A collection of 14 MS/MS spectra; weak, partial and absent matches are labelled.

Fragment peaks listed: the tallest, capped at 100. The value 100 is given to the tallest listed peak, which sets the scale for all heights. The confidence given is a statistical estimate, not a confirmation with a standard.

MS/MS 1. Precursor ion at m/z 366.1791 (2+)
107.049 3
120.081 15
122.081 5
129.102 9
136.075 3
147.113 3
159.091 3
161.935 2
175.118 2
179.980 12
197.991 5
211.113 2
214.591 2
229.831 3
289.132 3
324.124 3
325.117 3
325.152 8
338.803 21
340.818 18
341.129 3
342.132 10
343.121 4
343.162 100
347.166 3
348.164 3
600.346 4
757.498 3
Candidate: unassigned
Precursor neutral mass: 730.344 Da

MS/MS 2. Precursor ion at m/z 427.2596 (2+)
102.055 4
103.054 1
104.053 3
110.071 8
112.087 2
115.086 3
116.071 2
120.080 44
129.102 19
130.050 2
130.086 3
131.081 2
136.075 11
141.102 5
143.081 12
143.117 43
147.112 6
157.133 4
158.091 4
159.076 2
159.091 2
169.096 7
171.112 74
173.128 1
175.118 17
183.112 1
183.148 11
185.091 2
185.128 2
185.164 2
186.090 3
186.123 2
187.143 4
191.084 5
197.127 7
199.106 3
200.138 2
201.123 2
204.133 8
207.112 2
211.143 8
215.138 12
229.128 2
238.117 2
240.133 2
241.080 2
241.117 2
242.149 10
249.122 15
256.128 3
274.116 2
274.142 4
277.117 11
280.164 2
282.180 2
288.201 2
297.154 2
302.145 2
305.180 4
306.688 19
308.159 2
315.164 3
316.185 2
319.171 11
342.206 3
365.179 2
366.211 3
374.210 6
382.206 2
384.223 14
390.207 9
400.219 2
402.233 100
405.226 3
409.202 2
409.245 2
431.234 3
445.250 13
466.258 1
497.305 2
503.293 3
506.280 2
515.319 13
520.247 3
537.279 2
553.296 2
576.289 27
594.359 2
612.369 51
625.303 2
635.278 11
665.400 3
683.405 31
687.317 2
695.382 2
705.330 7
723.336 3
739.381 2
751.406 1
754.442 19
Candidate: VAAPLPTGK
Confidence: very high, 99%
Alternative assignments: none found
Modified residues: none; Species: Vibrio cholerae; Precursor neutral mass: 852.505 Da
Assigned peaks: y4+ 402.23, b2+ 171.11, y6+ 612.37, a2+ 143.12, y7+ 683.41, y8+ 754.44, y6++ 306.69, y1-H2O+ 129.10, y4-H2O+ 384.22, y5+ 515.32, internal AA 143.08, internal PL-CO 183.15, b3+ 242.15, y2+ 204.13, internal PL 211.14, internal AP 169.10, y1+ 147.11, internal AP-CO 141.10, y3+ 305.18, internal AA-CO 115.09, y7++ 342.21, y1-NH3+ 130.09, y7-H2O+ 665.40, internal PTG 256.13, internal PT 199.11, internal TG 159.08, y2-H2O+ 186.12, internal APL 282.18, y6-H2O+ 594.36, internal AAP 240.13, internal PTG-H2O 238.12, internal TG-CO 131.08, y5-H2O+ 497.31, internal PLPT 409.25

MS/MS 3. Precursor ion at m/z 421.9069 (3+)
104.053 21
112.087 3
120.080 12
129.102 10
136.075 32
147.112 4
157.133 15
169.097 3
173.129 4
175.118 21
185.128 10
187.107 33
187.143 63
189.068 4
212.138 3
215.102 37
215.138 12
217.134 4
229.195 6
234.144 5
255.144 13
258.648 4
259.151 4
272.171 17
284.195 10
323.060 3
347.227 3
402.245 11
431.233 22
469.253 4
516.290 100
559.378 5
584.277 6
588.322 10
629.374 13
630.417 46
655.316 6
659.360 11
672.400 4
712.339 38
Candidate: unknown
Precursor neutral mass: 1262.699 Da

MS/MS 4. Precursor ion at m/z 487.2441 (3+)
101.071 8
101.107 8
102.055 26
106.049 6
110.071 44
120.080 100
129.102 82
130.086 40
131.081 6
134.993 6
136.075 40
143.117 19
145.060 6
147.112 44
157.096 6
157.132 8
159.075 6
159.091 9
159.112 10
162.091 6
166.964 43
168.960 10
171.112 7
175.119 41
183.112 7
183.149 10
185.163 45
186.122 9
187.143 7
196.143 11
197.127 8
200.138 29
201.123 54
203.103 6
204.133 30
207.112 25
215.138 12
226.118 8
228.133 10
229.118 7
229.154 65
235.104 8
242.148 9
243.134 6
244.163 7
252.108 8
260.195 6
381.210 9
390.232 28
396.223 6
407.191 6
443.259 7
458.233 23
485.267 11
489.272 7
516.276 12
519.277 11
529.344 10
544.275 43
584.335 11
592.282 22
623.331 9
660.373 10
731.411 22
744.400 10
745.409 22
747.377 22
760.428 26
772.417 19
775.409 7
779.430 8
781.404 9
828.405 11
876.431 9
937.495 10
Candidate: unassigned
Precursor neutral mass: 1458.710 Da

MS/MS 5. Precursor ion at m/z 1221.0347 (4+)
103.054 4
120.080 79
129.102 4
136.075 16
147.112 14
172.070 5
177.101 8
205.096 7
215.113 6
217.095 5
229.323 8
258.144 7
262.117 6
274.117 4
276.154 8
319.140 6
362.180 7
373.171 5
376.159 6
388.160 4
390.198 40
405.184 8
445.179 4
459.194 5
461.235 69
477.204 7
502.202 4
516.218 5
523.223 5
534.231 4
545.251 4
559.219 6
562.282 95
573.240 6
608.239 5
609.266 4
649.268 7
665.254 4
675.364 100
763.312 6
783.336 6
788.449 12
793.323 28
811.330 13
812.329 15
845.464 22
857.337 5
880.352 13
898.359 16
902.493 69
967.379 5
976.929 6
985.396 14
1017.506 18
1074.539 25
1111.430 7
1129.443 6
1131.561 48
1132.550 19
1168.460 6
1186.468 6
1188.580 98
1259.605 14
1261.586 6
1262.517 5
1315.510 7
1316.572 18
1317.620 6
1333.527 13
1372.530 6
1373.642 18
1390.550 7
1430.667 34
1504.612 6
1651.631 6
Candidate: none found
Precursor neutral mass: 4880.110 Da

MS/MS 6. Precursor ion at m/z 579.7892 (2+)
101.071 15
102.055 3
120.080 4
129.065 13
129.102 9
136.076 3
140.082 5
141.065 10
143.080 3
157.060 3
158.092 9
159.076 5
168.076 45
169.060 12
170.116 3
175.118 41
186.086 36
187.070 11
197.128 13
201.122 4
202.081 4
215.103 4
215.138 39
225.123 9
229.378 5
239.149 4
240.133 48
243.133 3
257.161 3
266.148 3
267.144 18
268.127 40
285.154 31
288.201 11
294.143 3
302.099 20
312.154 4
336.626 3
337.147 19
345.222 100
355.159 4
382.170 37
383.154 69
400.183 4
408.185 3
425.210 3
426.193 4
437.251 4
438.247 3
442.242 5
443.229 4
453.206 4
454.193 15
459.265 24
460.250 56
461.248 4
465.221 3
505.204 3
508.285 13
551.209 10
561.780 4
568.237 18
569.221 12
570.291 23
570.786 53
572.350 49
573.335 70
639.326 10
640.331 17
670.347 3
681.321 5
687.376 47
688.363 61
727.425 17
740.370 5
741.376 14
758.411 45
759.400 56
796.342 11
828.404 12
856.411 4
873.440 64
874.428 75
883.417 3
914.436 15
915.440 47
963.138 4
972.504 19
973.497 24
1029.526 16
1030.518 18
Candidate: unidentified
Precursor neutral mass: 1157.564 Da

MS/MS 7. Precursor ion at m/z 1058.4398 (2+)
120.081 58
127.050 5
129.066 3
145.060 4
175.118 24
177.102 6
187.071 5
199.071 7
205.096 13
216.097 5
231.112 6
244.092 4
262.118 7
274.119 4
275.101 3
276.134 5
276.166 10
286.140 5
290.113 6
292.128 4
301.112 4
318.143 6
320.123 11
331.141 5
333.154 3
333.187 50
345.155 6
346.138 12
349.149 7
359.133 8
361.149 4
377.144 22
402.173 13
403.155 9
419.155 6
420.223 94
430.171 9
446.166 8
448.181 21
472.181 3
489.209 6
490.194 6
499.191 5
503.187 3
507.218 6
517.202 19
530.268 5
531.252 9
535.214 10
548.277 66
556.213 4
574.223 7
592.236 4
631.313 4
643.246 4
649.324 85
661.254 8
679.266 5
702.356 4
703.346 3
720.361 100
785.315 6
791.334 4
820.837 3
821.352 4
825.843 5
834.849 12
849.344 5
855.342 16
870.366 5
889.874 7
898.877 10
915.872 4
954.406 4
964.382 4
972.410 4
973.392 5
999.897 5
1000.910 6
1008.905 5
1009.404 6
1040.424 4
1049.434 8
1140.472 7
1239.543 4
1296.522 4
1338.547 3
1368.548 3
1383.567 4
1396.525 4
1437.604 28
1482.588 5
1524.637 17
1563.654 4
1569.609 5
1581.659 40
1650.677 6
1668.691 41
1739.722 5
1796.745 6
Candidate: no reliable match
Precursor neutral mass: 2114.865 Da

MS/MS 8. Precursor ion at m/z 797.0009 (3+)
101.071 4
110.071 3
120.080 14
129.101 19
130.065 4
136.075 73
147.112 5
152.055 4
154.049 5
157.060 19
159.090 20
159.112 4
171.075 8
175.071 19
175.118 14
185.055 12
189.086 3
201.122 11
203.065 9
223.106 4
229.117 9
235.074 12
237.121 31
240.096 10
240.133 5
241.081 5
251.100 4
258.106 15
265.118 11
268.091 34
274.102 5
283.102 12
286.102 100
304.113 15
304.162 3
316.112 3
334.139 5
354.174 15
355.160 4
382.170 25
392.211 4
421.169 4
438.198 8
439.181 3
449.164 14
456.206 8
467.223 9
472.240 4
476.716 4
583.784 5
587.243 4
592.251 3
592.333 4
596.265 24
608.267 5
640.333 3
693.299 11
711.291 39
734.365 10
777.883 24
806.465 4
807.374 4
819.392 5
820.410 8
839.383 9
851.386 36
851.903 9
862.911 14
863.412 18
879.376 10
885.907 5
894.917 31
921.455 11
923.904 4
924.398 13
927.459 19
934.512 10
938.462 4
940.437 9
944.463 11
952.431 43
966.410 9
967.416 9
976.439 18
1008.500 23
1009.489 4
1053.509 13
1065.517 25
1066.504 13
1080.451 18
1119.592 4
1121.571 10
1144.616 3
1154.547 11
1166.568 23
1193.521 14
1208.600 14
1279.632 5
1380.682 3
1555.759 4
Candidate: unassigned
Precursor neutral mass: 2387.981 Da

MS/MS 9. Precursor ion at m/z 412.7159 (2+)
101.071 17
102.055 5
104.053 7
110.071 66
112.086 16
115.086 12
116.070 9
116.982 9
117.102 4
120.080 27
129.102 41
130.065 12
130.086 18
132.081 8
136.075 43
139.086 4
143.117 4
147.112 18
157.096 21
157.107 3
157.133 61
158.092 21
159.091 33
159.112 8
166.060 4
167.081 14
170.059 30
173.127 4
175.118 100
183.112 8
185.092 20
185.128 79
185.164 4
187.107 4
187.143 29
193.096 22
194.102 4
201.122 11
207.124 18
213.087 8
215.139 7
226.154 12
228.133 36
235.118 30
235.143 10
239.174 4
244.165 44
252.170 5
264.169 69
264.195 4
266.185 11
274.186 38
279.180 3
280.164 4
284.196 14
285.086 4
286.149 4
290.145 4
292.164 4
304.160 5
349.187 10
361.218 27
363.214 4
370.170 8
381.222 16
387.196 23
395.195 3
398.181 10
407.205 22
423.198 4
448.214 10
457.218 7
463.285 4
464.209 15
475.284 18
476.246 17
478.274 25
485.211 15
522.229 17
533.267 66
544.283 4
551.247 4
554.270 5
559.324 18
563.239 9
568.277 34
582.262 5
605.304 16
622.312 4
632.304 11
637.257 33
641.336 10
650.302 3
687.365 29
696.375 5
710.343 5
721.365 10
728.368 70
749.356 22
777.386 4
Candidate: unknown
Precursor neutral mass: 823.417 Da

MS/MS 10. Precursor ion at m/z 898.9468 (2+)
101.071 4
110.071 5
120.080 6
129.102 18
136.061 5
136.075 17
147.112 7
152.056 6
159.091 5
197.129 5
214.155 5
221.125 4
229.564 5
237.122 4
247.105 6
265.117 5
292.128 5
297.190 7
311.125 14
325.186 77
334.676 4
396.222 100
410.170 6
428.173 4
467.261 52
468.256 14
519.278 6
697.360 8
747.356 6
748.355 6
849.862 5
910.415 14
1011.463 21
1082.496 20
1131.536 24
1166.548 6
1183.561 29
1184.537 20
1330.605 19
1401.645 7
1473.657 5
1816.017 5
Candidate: no confident match
Precursor neutral mass: 1795.879 Da

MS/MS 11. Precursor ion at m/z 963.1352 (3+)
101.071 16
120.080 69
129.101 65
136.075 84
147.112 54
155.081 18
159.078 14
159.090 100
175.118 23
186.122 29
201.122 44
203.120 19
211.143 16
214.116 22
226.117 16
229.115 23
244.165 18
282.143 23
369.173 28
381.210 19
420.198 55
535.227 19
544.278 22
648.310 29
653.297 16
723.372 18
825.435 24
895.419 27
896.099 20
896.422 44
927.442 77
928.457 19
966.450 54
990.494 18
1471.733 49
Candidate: unknown
Precursor neutral mass: 2886.384 Da

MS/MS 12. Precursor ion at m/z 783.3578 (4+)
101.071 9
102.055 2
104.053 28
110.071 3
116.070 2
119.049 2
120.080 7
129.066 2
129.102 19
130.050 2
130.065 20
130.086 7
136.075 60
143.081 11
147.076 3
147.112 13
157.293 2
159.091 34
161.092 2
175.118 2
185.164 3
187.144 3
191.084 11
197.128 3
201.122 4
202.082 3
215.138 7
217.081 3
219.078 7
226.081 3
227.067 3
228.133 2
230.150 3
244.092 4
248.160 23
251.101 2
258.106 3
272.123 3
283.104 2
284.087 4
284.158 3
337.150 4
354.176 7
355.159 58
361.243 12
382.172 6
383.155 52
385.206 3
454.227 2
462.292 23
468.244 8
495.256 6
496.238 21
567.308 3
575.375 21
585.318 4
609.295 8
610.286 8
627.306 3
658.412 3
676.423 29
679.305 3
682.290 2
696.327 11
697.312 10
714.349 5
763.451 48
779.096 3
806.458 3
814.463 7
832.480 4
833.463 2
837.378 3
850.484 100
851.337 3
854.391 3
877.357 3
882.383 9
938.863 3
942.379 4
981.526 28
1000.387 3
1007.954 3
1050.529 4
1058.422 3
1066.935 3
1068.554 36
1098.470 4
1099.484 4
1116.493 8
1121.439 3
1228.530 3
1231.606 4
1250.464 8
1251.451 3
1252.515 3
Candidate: no confident match
Precursor neutral mass: 3129.402 Da

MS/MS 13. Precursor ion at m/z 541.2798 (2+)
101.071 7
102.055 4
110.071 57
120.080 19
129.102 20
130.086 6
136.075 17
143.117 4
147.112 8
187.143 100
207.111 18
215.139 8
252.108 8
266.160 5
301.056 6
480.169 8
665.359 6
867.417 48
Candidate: no confident match
Precursor neutral mass: 1080.545 Da

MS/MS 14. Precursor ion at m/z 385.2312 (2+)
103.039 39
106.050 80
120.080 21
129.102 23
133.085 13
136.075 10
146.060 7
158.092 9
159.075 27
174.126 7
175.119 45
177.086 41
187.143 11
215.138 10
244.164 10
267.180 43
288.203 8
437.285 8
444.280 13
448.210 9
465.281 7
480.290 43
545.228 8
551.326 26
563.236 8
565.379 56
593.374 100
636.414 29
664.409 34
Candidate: no confident match
Precursor neutral mass: 768.448 Da

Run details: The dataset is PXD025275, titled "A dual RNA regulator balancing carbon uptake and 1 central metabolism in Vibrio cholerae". Organism of origin: Vibrio cholerae O1 biovar El Tor str. N16961. Conditions of this sample: material: cell lysate immunoprecipitate; genotype: wild type with SPA-tagged vcdP over-expression plasmid; treatment: anti-FLAG pull-down; medium: LB; time: mid-log phase. Enzymatic digestion was performed using trypsin. The spectra come from Q Exactive Plus, and fragmentation was by HCD.